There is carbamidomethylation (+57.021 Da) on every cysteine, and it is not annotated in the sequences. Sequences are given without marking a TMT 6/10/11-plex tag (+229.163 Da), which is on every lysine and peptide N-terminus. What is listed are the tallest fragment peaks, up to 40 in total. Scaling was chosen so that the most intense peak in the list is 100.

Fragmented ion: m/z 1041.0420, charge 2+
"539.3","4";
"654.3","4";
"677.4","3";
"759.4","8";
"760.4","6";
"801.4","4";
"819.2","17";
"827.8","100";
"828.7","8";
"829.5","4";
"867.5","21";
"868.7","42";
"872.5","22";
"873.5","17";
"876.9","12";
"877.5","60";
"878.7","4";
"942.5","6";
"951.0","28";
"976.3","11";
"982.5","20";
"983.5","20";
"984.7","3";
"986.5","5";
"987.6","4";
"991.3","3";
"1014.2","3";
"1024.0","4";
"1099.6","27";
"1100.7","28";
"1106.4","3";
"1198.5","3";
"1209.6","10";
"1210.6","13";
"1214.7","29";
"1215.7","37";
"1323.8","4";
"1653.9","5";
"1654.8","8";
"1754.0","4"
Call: NSNTLLNLDPENVVFY
Match probability: 0.90
Calculated mass: 2080.0680 Da
Mass error: +0.7 ppm
Bond coverage: 6 of 15
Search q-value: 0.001
Source protein: Laminin subunit alpha-3 (LAMA3, Q16787)
Position in protein: 2524-2539
Organism: Homo sapiens
Cleavage: one end was not made by the enzyme
Interpreted peaks: [(759.4, "b5"), (867.5, "y7"), (872.5, "b6"), (982.5, "y8"), (986.5, "b7"), (1099.6, "b8"), (1209.6, "y10"), (1214.7, "b9"), (1653.9, "b13")]

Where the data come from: Taxon: Homo sapiens. Experimental condition: fraction: 5. Digestion: trypsin. Fragmentation was carried out by CID, with Orbitrap Fusion Lumos as the instrument. MS2 resolution: low (0.5 m/z tolerance).